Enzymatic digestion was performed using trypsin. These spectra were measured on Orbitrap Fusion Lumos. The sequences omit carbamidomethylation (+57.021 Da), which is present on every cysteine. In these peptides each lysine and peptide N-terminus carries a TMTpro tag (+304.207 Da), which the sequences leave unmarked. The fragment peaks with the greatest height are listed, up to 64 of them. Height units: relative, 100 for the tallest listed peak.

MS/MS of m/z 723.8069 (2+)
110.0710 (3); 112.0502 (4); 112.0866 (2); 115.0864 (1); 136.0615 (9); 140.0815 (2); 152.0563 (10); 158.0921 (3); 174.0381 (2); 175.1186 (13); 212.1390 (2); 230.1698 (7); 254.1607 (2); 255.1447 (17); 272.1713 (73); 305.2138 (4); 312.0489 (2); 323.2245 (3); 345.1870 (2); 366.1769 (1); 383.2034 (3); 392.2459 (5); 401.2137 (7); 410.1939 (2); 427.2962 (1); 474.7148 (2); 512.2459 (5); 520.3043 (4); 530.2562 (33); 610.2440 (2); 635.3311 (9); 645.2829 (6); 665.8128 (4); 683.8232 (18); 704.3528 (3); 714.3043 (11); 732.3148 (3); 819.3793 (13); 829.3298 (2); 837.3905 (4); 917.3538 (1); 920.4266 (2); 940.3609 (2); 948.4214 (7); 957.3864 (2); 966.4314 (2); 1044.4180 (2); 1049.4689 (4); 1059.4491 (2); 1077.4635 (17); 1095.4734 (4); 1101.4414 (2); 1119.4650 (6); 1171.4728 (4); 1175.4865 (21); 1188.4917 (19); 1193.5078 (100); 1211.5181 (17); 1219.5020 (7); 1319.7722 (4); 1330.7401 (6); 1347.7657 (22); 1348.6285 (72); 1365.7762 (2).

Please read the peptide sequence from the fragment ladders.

From precursor m/z 723.8069 and charge 2+, the neutral mass comes to 1445.599 Da.

y ladder, read from the C-terminal end, beginning with water plus a proton (19.018):
y1 175.1186: +156.1008 = R
y2 272.1713: +97.0527 = P
y3 401.2137: +129.0424 = E
y4 530.2562: +129.0425 = E
y5 645.2829: +115.0267 = D
From the final y ion to the whole peptide (MH+): 801.32 = a stretch that the mass alone does not identify

b-ion ladder, read starting at the N-terminus, from a single proton (1.007):
b1 392.2459: +391.2386 = S with the terminal +304.21
b2 520.3043: +128.0584 = Q
b3 635.3311: +115.0268 = D
b 917.3538: +282.0227 = a stretch that the mass alone does not identify

Across the two ladders, b 635.3311 to the complement of y 645.2829: 167.00 = S(+79.97)

SQDS[+79.9663]DEEPR matches; calculated mass 1445.600 Da.

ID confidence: confident, 99%
Interpreted peaks: imm(R-NH3) (112.0866), y(1)-NH3+ (158.0921), y(1)+ (175.1186), y(2)-H2O+ (254.1607), y(2)-NH3+ (255.1447), y(2)+ (272.1713), cleaved tag (305.2138), y(3)-H2O+ (383.2034), b(1)+ (392.2459), y(3)+ (401.2137), y(4)-H2O+ (512.2459), b(2)+ (520.3043), y(4)+ (530.2562), b(3)+ (635.3311), y(5)+ (645.2829), b(4)-H3PO4+ (704.3528), y(6)-H3PO4+ (714.3043), b(5)-H3PO4+ (819.3793), y(7)-H3PO4+ (829.3298), b(5)+ (917.3538), b(6)-H3PO4+ (948.4214), y(8)-H3PO4+ (957.3864), b(7)-H3PO4+ (1077.4635)